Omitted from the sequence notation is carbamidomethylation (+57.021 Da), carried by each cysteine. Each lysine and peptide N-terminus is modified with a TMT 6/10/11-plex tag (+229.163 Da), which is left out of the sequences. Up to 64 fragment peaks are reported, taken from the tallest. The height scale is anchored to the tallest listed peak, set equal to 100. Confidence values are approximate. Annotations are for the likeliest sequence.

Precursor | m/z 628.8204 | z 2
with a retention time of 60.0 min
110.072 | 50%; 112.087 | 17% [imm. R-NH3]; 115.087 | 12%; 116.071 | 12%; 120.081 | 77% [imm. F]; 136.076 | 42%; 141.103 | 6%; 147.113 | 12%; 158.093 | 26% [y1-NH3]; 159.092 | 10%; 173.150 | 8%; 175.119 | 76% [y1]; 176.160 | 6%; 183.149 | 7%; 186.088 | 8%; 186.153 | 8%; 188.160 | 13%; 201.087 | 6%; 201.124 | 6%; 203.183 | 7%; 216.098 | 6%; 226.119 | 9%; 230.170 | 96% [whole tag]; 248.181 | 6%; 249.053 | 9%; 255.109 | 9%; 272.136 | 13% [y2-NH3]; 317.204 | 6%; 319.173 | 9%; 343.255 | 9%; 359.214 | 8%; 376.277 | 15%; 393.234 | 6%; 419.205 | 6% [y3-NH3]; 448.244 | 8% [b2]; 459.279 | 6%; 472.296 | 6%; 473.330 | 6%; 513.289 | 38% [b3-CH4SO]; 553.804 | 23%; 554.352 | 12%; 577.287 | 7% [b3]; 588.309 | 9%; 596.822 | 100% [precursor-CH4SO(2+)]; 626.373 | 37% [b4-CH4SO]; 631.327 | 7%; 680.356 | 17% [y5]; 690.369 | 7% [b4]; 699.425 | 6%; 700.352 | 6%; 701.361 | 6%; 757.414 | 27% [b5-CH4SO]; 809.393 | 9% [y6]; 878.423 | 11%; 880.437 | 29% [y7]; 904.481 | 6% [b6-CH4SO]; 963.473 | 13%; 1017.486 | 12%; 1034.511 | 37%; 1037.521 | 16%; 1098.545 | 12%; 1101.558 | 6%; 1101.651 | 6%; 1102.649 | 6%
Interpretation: M(ox)AEIMFNR, secure
Modified residues: oxidation on M1
Calculated monoisotopic mass: 1255.6256 Da
Intensity explained: 54%
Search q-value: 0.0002
Protein's organism: Drosophila melanogaster
Observed mass: 1255.626 Da
Order taken from the database: M5-N7

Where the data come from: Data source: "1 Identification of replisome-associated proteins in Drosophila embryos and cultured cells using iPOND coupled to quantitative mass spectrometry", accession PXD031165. Organism(s): Drosophila melanogaster. The sample: extract: iPOND streptavidin pull-down of EdU-labelled nascent chromatin; multiplexed conditions: EdU pulse and thymidine chase replicates. Proteolytic enzyme: trypsin. Dissociation method: HCD.